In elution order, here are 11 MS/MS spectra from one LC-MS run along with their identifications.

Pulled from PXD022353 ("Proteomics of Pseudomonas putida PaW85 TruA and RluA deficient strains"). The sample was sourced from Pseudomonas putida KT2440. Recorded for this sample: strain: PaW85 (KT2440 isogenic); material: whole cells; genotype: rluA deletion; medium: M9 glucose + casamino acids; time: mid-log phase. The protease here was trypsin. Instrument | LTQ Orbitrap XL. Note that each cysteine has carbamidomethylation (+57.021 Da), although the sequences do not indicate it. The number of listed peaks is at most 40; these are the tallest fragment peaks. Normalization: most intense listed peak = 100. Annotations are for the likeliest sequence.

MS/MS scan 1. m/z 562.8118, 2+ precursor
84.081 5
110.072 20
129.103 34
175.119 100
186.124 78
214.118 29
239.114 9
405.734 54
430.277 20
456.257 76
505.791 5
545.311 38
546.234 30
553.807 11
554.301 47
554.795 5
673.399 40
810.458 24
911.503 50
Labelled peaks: 175.119 = y1 | 430.277 = y4 | 673.399 = y6 | 810.458 = y7 | 405.734 = y7^2 | 911.503 = y8 | 456.257 = y8^2 | 505.791 = y9^2 | 214.118 = b2 | 186.124 = a2 | 553.807 = prec-H2O^2 | 554.301 = prec-NH3^2 | 239.114 = int(TH) | 84.081 = imm(K-NH3) | 110.072 = imm(H)
Possible identities:
- NVTHKDAAIR (confidence 0.99)
PTMs: none | Monoisotopic mass: 1123.6098 Da | Backbone bonds with an ion: 6 of 9

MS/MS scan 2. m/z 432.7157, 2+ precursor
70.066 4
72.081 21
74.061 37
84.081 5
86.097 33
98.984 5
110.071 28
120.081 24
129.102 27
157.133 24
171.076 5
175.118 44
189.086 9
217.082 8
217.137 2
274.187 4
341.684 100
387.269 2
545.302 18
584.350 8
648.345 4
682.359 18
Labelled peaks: 175.118 = y1 | 274.187 = y2 | 387.269 = y3 | 648.345 = y5 | 217.082 = b2 | 584.350 = y5-CH4SO | 74.061 = a1 | 189.086 = a2 | 72.081 = imm(V) | 86.097 = imm(L/I)
Possible identities:
- TDNM[Oxidation]IVR (confidence 0.98)
PTMs: oxidation on M4 | Monoisotopic mass: 863.4171 Da | Backbone bonds with an ion: 4 of 6

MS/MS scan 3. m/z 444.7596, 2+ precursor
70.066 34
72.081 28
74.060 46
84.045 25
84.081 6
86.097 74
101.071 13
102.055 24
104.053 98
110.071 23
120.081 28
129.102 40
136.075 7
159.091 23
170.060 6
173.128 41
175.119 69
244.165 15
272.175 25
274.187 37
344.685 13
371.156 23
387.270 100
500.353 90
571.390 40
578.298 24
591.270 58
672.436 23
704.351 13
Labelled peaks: 175.119 = y1 | 274.187 = y2 | 387.270 = y3 | 500.353 = y4 | 571.390 = y5 | 672.436 = y6 | 371.156 = b4-H2O | 102.055 = a1 | 72.081 = imm(V) | 74.060 = imm(T) | 84.045 = imm(E-H2O) | 86.097 = imm(L/I)
Possible identities:
- ESTALLVR (confidence 0.99)
PTMs: none | Monoisotopic mass: 887.5076 Da | Backbone bonds with an ion: 6 of 7

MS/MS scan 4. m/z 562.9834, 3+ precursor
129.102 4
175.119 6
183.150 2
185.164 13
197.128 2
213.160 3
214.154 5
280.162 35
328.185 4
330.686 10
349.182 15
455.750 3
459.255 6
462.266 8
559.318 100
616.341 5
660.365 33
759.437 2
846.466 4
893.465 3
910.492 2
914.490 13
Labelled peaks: 175.119 = y1 | 349.182 = y3 | 462.266 = y4 | 559.318 = y5 | 280.162 = y5^2 | 660.365 = y6 | 330.686 = y6^2 | 759.437 = y7 | 846.466 = y8 | 459.255 = y9^2 | 910.492 = b9-H2O | 455.750 = b9-H2O^2 | 214.154 = a2
Possible identities:
- QIEKLTGASVTPISSR (confidence 0.99)
PTMs: none | Monoisotopic mass: 1685.9312 Da | Backbone bonds with an ion: 8 of 15

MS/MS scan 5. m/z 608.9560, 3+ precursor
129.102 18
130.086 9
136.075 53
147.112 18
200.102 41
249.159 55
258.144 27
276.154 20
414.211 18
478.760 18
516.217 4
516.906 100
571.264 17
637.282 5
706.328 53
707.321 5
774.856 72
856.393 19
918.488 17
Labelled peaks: 147.112 = y1 | 276.154 = y2 | 706.328 = y11^2 | 774.856 = y12^2 | 516.906 = y12^3 | 856.393 = y13^2 | 571.264 = y13^3 | 414.211 = b3 | 129.102 = y1-H2O | 130.086 = y1-NH3 | 258.144 = y2-H2O | 249.159 = a2 | 136.075 = imm(Y)
Possible identities:
- IYHIDRGYECIEEK (confidence 0.90)
PTMs: only the fixed ones | Monoisotopic mass: 1823.8512 Da | Backbone bonds with an ion: 5 of 13

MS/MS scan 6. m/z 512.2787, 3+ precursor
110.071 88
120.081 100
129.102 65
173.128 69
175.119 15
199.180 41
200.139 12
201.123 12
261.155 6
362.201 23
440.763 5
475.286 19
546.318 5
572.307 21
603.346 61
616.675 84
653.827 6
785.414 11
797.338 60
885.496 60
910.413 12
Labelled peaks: 261.155 = y2 | 362.201 = y3 | 475.286 = y4 | 546.318 = y5 | 603.346 = y6 | 572.307 = b6 | 785.414 = b8 | 129.102 = y1-H2O | 120.081 = imm(F)
Possible identities:
- VAKGTDVNFGALTNK (confidence 0.99)
PTMs: none | Monoisotopic mass: 1533.8151 Da | Backbone bonds with an ion: 7 of 14

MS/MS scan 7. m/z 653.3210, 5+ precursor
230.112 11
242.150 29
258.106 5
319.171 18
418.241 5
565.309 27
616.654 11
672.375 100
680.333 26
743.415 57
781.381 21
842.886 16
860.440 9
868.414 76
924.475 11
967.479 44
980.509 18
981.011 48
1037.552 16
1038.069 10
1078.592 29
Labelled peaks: 319.171 = y3 | 418.241 = y4 | 565.309 = y5 | 680.333 = y6 | 781.381 = y7 | 868.414 = y8 | 967.479 = y9 | 230.112 = b2
Possible identities:
- QTAMHSELHKQIDYVASQEVVSTDFVGSR (confidence 0.90)
PTMs: none | Monoisotopic mass: 3261.5724 Da | Backbone bonds with an ion: 8 of 28

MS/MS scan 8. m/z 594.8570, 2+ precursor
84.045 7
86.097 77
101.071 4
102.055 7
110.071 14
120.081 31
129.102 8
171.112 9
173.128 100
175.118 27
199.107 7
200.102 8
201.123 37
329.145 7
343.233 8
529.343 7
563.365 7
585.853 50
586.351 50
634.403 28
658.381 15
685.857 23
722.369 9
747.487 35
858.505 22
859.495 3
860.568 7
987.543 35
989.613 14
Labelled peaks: 175.118 = y1 | 563.365 = y4 | 634.403 = y5 | 747.487 = y6 | 860.568 = y7 | 989.613 = y8 | 200.102 = b2 | 329.145 = b3 | 101.071 = a1 | 585.853 = prec-H2O^2 | 586.351 = prec-NH3^2 | 84.045 = imm(E-H2O) | 86.097 = imm(L/I) | 102.055 = imm(E) | 120.081 = imm(F)
Possible identities:
- QAEILAFIKR (confidence 0.99)
PTMs: none | Monoisotopic mass: 1187.7026 Da | Backbone bonds with an ion: 6 of 9

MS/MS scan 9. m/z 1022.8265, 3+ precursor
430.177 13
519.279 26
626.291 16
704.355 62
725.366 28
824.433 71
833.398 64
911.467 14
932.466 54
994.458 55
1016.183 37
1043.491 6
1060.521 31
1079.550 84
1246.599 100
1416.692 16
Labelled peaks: 519.279 = y5 | 704.355 = y7 | 833.398 = y8 | 932.466 = y9 | 1060.521 = y10 | 1246.599 = y11 | 1416.692 = y13 | 994.458 = y18^2 | 430.177 = b4 | 626.291 = b6 | 725.366 = b7 | 824.433 = b8 | 911.467 = b9 | 1079.550 = b11 | 1043.491 = y10-NH3
Possible identities:
- TPACPVVVSPAPQGCEGIWQVEGQGSDLK (confidence 0.90)
PTMs: only the fixed ones | Monoisotopic mass: 3065.4587 Da | Backbone bonds with an ion: 13 of 28

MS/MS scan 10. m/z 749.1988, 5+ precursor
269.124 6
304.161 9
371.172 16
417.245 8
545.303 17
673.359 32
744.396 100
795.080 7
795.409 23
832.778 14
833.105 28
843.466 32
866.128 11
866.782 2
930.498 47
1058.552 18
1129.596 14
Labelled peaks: 304.161 = y2 | 417.245 = y3 | 545.303 = y4 | 673.359 = y5 | 744.396 = y6 | 843.466 = y7 | 930.498 = y8 | 1058.552 = y9 | 1129.596 = y10
Possible identities:
- QMGVPVHINIEEIRKPELDAMLVAQSVAQQLER (confidence 0.90)
PTMs: none | Monoisotopic mass: 3740.9706 Da | Backbone bonds with an ion: 9 of 32

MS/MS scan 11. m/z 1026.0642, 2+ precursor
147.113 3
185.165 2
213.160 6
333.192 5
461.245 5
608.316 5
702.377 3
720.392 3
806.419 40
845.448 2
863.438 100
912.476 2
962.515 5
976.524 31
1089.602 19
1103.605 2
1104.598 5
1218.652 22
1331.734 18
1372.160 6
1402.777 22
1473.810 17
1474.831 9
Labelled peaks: 147.113 = y1 | 333.192 = y2 | 461.245 = y3 | 608.316 = y4 | 806.419 = y6 | 863.438 = y7 | 976.524 = y8 | 1089.602 = y9 | 1218.652 = y10 | 1331.734 = y11 | 1402.777 = y12 | 1473.810 = y13 | 213.160 = b2 | 720.392 = b7 | 962.515 = b9 | 702.377 = b7-H2O | 185.165 = a2
Possible identities:
- LVTTYAALELLGPTFQWK (confidence 0.99)
PTMs: none | Monoisotopic mass: 2050.1139 Da | Backbone bonds with an ion: 13 of 17